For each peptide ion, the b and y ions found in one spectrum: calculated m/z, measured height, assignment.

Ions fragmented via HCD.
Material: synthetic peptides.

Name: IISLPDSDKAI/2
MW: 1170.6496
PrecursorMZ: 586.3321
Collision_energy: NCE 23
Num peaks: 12
132.102 5 y1
227.175 47 b2
314.207 18 b3
373.190 10 y7++
427.292 7 b4
533.293 3 y5
745.373 93 y7
858.457 8 y8
945.489 100 y9
969.525 3 b9
1040.562 15 b10
1058.573 10 y10

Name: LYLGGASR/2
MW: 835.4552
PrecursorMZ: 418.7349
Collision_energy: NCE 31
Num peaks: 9
175.119 4 y1
262.151 1 y2
277.155 25 b2
280.661 1 y6++
333.188 1 y3
390.210 7 y4
447.231 60 y5
560.315 100 y6
723.378 20 y7

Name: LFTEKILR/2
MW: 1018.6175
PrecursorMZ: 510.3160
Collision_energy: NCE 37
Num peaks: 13
175.119 17 y1
261.160 15 b2
265.195 4 y4++
288.203 8 y2
362.207 2 b3
380.240 17 y6++
401.287 16 y3
453.774 18 y7++
529.382 36 y4
619.345 1 b5
658.425 29 y5
759.472 100 y6
906.541 21 y7

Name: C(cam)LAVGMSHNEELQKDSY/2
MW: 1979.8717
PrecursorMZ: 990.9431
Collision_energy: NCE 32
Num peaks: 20
274.122 53 b2
345.159 100 b3
444.228 6 b4
501.249 4 b5
512.235 33 y4
640.294 6 y5
769.333 6 y13++
818.867 5 y14++
854.386 5 y15++
856.890 27 b15++
900.406 5 b16++
970.423 5 b9
1099.466 4 b10
1125.506 5 y9
1228.509 17 b11
1262.565 4 y10
1341.593 13 b12
1349.597 7 y11
1469.651 5 b13
1537.659 15 y13

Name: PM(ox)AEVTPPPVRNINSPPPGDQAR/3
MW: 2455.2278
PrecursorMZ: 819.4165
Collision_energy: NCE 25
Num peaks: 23
245.095 22 b2
316.133 9 b3
374.215 6 y3
419.214 5 y8++
445.175 13 b4
544.244 18 b5
645.291 17 b6
709.877 3 b13++
740.369 3 y7
809.426 3 y15++
810.414 11 b15++
837.421 7 y8
857.953 10 y16++
858.941 3 b16++
906.479 100 y17++
907.467 39 b17++
924.453 3 y9
957.003 55 y18++
1006.537 22 y19++
1038.496 2 y10
1042.017 2 b20++
1071.059 11 y20++
1106.577 25 y21++

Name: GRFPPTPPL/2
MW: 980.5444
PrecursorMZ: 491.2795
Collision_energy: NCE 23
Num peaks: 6
132.102 3 y1
229.155 8 y2
326.207 100 y3
377.206 12 b7++
425.732 12 b8++
656.352 87 b6

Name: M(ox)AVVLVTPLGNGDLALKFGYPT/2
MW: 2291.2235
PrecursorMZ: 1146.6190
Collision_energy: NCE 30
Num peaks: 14
217.118 35 y2
219.080 42 b2
318.148 100 b3
417.217 50 b4
530.301 42 b5
629.369 15 b6
712.366 29 y6
825.451 10 y7
896.488 9 y8
1009.572 11 y9
1352.684 11 y13
1562.821 37 y15
1663.869 14 y16
1762.937 11 y17